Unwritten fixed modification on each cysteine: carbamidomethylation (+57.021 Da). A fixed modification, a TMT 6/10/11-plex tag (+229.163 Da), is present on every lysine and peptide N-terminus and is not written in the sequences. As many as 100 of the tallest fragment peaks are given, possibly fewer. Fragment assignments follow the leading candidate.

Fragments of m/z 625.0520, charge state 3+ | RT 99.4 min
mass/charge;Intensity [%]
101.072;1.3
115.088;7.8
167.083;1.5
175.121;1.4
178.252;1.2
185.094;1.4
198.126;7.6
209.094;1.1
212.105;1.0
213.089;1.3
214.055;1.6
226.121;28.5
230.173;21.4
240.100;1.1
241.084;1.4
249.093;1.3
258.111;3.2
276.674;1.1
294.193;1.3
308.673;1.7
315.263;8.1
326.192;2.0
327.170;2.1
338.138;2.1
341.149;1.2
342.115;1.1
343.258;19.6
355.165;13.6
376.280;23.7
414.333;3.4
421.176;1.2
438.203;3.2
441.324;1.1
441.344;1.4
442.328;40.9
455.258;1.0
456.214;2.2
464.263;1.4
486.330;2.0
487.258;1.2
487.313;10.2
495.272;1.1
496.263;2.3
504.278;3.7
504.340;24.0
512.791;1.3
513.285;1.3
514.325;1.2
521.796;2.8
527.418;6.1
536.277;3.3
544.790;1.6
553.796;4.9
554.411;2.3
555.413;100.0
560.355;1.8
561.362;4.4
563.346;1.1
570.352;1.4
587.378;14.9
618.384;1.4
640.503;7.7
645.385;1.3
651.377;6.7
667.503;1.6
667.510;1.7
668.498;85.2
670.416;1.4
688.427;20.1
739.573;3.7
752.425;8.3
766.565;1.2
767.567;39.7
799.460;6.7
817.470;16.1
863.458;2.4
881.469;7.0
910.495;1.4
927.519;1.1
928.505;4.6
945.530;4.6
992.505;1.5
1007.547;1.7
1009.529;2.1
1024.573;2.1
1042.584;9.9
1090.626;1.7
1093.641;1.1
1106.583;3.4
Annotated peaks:
| m/z | ion |
|---|---|
| 101.072 | Imm-Q |
| 198.126 | internal PQ-CO |
| 226.121 | internal PQ |
| 230.173 | cleaved tag |
| 240.100 | internal QE-H2O |
| 249.093 | internal TM[Oxidation] |
| 258.111 | internal QE |
| 294.193 | y3-CH4SO++ |
| 315.263 | a1 |
| 326.192 | y3++ |
| 343.258 | b1 |
| 355.165 | internal PQE |
| 376.280 | y1 |
| 414.333 | a2 |
| 442.328 | b2 |
| 456.214 | internal PQET |
| 486.330 | y2-H2O |
| 487.313 | y2-NH3 |
| 496.263 | y6-H2O++ |
| 504.340 | y2 |
| 521.796 | y7-CH4SO++ |
| 527.418 | a3 |
| 544.790 | y7-H2O++ |
| 553.796 | y7++ |
| 555.413 | b3 |
| 587.378 | y3-CH4SO |
| 640.503 | a4 |
| 651.377 | y3 |
| 668.498 | b4 |
| 688.427 | y4-CH4SO |
| 739.573 | a5 |
| 752.425 | y4 |
| 767.567 | b5 |
| 817.470 | y5-CH4SO |
| 863.458 | y5-H2O |
| 881.469 | y5 |
| 945.530 | y6-CH4SO |
| 992.505 | y6-NH3 |
| 1009.529 | y6 |
| 1042.584 | y7-CH4SO |
| 1106.583 | y7 |
Top hit: IVLIVPQETM[Oxidation]QK - 99%
Formula: C79[13C]8H151N17[15N]2O23S | Calculated monoisotopic mass: 1872.1160 Da | Bond coverage: 11 of 11 | From protein: Transcriptional regulator, PadR-like family (Dhaf_0838, B8FX15) | Residues: 263-274 | Order taken from the database: none

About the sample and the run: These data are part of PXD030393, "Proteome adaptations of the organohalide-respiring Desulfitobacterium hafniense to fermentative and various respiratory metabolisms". The sample is from Desulfitobacterium hafniense DCB-2. Sample conditions: strain: DCB-2; material: cells; extract: OFF-Gel peptide fraction; fraction: 07. Enzymatic digestion was performed using trypsin. Precursors were fragmented using HCD; instrument: Orbitrap Fusion Lumos.